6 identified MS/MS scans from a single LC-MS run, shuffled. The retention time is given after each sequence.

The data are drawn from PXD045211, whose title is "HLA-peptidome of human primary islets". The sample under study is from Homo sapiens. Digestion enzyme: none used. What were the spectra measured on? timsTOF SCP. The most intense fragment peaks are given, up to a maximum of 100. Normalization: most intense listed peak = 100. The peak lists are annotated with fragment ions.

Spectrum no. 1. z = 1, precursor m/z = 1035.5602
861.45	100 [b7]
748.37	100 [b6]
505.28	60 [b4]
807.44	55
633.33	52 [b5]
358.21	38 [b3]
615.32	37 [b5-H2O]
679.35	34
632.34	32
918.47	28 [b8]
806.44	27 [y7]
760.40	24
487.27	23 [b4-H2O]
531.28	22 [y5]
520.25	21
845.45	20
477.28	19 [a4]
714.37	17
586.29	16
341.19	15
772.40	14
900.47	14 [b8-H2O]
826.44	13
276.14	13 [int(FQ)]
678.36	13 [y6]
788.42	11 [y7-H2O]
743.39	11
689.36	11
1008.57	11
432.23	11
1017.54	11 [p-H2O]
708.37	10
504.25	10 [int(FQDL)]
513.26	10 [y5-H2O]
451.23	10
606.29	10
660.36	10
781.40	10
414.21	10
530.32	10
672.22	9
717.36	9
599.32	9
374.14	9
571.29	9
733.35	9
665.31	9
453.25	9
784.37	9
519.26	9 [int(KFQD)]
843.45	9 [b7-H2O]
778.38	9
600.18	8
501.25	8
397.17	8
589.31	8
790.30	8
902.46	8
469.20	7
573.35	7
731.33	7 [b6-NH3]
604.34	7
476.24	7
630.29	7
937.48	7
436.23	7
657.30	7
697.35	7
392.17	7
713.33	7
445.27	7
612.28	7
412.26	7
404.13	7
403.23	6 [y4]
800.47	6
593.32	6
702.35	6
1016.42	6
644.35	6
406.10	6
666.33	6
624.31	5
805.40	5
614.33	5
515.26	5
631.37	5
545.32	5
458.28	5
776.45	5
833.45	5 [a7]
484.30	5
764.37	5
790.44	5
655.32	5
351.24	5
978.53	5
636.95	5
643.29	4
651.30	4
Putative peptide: TQKFQDLGV 99%
Retention time: 33.0 min

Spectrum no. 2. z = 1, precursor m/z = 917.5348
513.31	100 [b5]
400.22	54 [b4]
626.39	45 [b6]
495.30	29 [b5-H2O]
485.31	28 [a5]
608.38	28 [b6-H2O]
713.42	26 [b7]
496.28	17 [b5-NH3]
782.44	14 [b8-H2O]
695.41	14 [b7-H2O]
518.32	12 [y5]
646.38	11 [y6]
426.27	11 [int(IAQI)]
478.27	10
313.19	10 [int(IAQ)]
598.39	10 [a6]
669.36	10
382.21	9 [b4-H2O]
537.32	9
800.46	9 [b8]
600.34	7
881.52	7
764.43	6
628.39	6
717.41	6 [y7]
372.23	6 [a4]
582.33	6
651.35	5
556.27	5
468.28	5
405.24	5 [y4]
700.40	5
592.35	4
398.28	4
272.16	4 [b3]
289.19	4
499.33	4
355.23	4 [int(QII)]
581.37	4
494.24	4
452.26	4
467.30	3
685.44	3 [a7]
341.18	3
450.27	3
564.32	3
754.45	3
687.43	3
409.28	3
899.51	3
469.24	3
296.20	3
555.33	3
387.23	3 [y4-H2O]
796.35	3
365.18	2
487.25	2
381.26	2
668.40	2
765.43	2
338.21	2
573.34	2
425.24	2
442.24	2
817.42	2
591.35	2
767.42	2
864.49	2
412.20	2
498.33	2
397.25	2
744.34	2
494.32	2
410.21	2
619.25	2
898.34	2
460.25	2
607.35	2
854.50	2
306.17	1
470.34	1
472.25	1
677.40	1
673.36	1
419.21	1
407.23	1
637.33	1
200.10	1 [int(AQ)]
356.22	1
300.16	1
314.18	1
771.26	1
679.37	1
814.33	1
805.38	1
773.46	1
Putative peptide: SIAQIISSV 99%
Retention time: 61.5 min

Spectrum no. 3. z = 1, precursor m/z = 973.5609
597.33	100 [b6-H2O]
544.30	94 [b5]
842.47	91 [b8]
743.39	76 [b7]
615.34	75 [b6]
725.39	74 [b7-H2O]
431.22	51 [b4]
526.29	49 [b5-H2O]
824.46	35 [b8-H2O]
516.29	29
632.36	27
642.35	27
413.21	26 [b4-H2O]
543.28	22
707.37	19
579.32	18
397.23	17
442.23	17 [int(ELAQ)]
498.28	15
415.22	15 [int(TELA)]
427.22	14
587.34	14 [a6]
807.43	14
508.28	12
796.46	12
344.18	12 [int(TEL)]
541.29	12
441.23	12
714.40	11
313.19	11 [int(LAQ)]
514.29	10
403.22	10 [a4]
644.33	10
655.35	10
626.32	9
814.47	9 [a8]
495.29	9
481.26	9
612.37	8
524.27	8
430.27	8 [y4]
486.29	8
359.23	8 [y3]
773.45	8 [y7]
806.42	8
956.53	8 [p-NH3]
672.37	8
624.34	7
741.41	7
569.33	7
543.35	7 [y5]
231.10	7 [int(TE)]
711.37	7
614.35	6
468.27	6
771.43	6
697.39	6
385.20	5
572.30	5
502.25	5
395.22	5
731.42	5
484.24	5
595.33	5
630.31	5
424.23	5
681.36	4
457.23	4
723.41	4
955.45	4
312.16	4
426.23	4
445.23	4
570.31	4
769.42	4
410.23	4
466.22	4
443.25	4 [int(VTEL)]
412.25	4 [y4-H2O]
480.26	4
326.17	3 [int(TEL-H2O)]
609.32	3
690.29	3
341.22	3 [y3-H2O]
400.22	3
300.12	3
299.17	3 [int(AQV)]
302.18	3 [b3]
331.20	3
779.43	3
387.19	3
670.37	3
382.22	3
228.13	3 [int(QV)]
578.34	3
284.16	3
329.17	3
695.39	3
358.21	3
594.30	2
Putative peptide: TVTELAQVI 99%
Retention time: 55.8 min

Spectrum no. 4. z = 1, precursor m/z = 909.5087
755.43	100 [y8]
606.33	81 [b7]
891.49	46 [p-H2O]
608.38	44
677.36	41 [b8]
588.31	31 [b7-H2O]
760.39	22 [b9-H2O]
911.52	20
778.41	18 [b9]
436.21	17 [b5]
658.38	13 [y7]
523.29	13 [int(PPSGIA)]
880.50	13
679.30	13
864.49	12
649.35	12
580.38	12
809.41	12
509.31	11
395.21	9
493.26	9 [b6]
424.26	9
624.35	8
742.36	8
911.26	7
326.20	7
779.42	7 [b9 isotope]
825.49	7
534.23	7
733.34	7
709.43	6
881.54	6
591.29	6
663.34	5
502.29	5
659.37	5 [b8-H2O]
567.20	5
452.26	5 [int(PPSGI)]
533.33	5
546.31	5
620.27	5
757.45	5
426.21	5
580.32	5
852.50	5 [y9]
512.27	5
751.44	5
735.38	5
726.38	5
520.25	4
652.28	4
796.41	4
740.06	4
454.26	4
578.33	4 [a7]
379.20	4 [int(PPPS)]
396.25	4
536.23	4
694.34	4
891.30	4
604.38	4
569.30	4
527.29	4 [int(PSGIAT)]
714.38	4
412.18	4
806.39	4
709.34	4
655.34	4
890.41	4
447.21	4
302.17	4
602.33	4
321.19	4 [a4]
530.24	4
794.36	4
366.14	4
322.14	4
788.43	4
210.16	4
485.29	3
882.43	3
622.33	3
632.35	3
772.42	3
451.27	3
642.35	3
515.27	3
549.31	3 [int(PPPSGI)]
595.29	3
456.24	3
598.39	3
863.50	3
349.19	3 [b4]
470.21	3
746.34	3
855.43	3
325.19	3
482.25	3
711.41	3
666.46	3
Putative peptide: GPPPSGIATL 99%
Retention time: 42.3 min

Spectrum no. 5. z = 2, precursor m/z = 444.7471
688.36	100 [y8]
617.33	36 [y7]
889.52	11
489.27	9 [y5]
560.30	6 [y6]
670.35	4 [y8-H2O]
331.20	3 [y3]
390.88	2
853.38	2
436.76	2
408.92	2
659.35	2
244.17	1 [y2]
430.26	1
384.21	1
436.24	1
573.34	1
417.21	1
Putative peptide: SIAGASASPK 99%
Retention time: 9.7 min

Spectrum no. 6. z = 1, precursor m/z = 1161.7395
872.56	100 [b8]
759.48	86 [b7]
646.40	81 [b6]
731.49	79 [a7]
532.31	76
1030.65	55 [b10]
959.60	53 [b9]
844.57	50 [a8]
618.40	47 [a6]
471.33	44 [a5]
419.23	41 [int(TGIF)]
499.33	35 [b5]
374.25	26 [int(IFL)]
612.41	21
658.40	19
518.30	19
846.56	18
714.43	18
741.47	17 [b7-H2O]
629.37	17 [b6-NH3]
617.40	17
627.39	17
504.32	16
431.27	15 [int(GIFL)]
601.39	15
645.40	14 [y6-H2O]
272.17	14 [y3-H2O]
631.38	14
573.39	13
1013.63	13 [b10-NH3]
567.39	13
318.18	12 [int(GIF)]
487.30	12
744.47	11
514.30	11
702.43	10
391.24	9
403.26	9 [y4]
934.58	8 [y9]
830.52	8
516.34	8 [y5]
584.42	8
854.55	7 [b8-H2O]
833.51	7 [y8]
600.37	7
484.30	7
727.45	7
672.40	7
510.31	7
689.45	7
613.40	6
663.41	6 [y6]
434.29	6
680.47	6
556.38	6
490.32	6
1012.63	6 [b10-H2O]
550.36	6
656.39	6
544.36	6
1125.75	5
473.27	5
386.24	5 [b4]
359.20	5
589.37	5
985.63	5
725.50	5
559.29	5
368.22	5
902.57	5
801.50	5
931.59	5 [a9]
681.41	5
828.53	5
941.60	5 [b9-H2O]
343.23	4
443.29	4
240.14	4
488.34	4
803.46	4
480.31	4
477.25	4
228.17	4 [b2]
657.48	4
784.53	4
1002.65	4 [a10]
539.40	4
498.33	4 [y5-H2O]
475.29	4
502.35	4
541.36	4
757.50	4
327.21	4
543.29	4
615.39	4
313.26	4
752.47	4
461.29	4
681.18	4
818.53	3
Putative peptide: KVTGIFLLSAL 99%
Retention time: 69.4 min